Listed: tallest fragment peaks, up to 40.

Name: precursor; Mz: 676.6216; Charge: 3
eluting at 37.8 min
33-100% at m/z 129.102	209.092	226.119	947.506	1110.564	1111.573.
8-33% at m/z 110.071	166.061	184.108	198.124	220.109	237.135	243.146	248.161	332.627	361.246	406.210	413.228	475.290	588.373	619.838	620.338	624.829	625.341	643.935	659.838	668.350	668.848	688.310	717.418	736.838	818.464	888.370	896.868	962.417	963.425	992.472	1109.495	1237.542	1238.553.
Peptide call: VHC[Carbamidomethyl]C[Carbamidomethyl]PHGAFC[Cysteinyl]DLVHTR (very low)
Annotated peaks: {"imm H": 110.07, "b_2": 237.14, "y_3": 413.23, "y_7": 962.42, "y_7 isotope": 963.43, "y_8": 1109.50, "y_10": 1237.54, "y_10 isotope": 1238.55}

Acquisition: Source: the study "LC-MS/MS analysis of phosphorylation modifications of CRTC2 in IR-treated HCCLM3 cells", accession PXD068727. Sampled organism(s): Homo sapiens. The protease used was trypsin. The spectra come from Orbitrap Eclipse, and fragmentation was by HCD.